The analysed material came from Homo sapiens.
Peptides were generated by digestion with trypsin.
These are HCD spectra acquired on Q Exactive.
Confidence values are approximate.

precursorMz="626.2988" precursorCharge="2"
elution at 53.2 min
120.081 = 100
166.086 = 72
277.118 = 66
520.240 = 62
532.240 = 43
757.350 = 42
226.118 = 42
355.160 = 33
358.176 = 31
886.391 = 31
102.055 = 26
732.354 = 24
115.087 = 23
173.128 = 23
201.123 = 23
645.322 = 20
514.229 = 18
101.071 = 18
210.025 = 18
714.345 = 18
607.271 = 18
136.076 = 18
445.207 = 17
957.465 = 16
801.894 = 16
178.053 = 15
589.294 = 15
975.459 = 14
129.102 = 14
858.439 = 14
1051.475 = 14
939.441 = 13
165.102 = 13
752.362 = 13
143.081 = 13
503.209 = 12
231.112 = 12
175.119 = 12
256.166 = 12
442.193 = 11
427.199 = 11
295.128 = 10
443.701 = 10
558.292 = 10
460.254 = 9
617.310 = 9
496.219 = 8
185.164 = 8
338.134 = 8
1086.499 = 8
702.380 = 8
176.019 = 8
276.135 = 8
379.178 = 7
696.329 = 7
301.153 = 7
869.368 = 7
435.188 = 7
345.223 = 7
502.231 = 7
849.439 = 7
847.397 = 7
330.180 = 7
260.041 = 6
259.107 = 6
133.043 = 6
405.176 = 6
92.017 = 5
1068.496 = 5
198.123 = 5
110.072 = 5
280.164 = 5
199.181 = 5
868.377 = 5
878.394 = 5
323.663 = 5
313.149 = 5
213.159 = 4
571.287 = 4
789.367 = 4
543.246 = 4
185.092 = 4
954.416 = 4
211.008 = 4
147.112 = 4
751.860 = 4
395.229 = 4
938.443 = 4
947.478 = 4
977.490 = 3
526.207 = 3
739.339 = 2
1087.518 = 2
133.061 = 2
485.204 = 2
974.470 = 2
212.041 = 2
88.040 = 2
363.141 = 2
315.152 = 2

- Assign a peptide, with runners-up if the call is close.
  LSPPYSSPQEF, 0.99

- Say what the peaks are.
  166.086: y1 +F, 295.128: y2 +E, 520.240: y4 +PQ, 607.271: y5 +S, 954.416: y8 +PYS, 1051.475: y9 +P, 201.123: b2 +LS, 395.229: b4 +PP, 558.292: b5 +Y, 645.322: b6 +S, 732.354: b7 +S, 957.465: b9 +PQ, 1086.499: b10 +E, 277.118: y2-H2O, 405.176: y3-H2O, 502.231: y4-H2O, 503.209: y4-NH3, 280.164: b3-H2O, 714.345: b7-H2O, 1068.496: b10-H2O, 173.128: a2, 185.092: internal SP, 198.123: internal PQ-CO, 226.118: internal PQ, 313.149: internal SPQ, 338.134: internal YSS, 355.160: internal PQE, 358.176: internal PPY, 435.188: internal PYSS, 442.193: internal SPQE, 445.207: internal SPPY, 532.240: internal PPYSS, 101.071: imm(Q), 102.055: imm(E), 120.081: imm(F), 136.076: imm(Y)

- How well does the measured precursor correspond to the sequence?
  The error is +0.9 ppm, given a calculated m/z of 626.2982.

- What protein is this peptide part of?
  Transcription intermediary factor 1-beta (TRIM28, Q13263), residues 751 to 761.